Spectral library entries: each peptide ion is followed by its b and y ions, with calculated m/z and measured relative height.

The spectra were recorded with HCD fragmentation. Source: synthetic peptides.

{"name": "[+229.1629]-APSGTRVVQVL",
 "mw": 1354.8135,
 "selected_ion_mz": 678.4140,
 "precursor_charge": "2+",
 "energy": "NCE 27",
 "peak_list": [[301.207,9999,"b1"],[563.333,1817,"b9++"],[612.867,3635,"b10++"],[1055.621,3635,"y10"]]}

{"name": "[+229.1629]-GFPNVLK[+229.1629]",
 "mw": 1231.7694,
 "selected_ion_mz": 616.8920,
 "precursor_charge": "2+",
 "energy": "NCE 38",
 "peak_list": [[287.192,5800,"b1"],[376.276,6601,"y1"],[400.266,400,"y5++"],[434.260,9101,"b2"],[473.800,200,"y6++"],[489.360,4499,"y2"],[531.313,300,"b3"],[588.428,1800,"y3"],[645.356,3000,"b4"],[702.471,1200,"y4"],[744.424,2500,"b5"],[799.524,9999,"y5"],[857.508,1800,"b6"],[946.592,900,"y6"]]}

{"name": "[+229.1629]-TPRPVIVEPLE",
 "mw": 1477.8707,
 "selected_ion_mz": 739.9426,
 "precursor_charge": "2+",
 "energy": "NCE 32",
 "peak_list": [[148.060,400,"y1"],[261.145,1800,"y2"],[331.218,1500,"b1"],[358.197,5600,"y3"],[390.750,300,"b5++"],[447.292,700,"b6++"],[487.240,500,"y4"],[496.826,1800,"b7++"],[561.348,9999,"b8++"],[584.372,500,"b3"],[609.874,6899,"b9++"],[666.416,4799,"b10++"],[780.493,300,"b5"],[893.577,800,"b6"],[992.645,1700,"b7"],[1121.688,7201,"b8"],[1148.667,1899,"y10"],[1331.825,200,"b10"]]}

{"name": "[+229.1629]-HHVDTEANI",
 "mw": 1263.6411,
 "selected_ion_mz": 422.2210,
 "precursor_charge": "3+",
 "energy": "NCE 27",
 "peak_list": [[132.102,1999,"y1"],[246.145,300,"y2"],[252.648,500,"b2++"],[302.182,600,"b3++"],[359.695,2199,"b4++"],[367.229,700,"b1"],[410.219,2800,"b5++"],[474.740,9999,"b6++"],[504.288,1200,"b2"],[510.259,6201,"b7++"],[567.281,3701,"b8++"],[603.356,1400,"b3"],[718.383,800,"b4"]]}

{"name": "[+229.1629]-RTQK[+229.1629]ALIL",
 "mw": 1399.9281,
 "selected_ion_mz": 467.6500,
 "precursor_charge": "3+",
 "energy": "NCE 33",
 "peak_list": [[132.102,3332,"y1"],[193.639,757,"b1++"],[245.186,3029,"y2"],[486.821,909,"b4++"],[487.319,1514,"b2"],[508.339,1060,"y7++"],[522.340,3332,"b5++"],[578.882,9999,"b6++"],[635.424,2877,"b7++"]]}

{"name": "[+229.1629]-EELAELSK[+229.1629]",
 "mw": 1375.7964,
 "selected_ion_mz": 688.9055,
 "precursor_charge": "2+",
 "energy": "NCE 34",
 "peak_list": [[359.213,5161,"b1"],[376.276,6450,"y1"],[463.308,6127,"y2"],[488.255,9999,"b2"],[576.392,6127,"y3"],[601.339,6450,"b3"],[672.377,6127,"b4"],[705.434,5161,"y4"],[776.472,7416,"y5"],[801.419,9355,"b5"],[889.556,4838,"y6"],[914.503,5483,"b6"],[1001.535,2580,"b7"],[1018.598,5483,"y7"]]}

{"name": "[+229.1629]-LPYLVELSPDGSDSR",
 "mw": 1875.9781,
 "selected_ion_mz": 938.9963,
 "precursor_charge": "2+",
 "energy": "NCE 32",
 "peak_list": [[175.119,400,"y1"],[262.151,6098,"y2"],[343.254,9999,"b1"],[377.178,100,"y3"],[440.307,300,"b2"],[521.231,5497,"y5"],[603.370,800,"b3"],[716.454,1500,"b4"],[733.311,1100,"y7"],[767.873,400,"y14++"],[815.523,1300,"b5"],[820.343,1100,"y8"],[933.427,1400,"y9"],[944.565,1500,"b6"],[1057.650,1000,"b7"],[1062.470,1300,"y10"],[1144.682,1100,"b8"],[1161.538,1200,"y11"],[1274.622,700,"y12"],[1356.761,1100,"b10"],[1437.686,300,"y13"],[1534.738,6098,"y14"],[1615.842,700,"b13"]]}

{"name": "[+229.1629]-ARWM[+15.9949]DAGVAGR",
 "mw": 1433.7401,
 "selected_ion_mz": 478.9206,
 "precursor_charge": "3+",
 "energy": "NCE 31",
 "peak_list": [[175.119,2727,"y1"],[229.158,1817,"b2++"],[303.178,2727,"y3"],[402.246,909,"y4"],[453.229,4545,"b5++"],[459.267,7270,"y5"],[517.258,1817,"b7++"],[530.305,9999,"y6"],[566.792,2727,"b8++"],[602.311,2727,"b9++"],[630.821,1817,"b10++"],[645.331,3635,"y7"]]}

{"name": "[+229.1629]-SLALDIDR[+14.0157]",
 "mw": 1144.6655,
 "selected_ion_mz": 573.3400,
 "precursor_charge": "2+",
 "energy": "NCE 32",
 "peak_list": [[189.135,9999,"y1"],[304.162,200,"y2"],[317.202,1500,"b1"],[417.246,5800,"y3"],[430.286,1000,"b2"],[501.323,1300,"b3"],[532.273,200,"y4"],[614.407,700,"b4"],[645.357,200,"y5"],[716.394,300,"y6"],[729.434,2700,"b5"],[829.478,200,"y7"],[842.518,100,"b6"],[957.545,600,"b7"]]}

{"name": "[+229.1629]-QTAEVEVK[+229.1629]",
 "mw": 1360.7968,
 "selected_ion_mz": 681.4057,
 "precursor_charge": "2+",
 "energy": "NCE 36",
 "peak_list": [[358.229,9599,"b1"],[376.276,8398,"y1"],[459.276,4399,"b2"],[475.344,7001,"y2"],[530.314,3601,"b3"],[604.387,5898,"y3"],[659.356,9999,"b4"],[703.455,5898,"y4"],[758.425,5200,"b5"],[832.498,3798,"y5"],[887.467,8598,"b6"],[903.535,5000,"y6"],[986.536,4799,"b7"],[1004.583,9599,"y7"]]}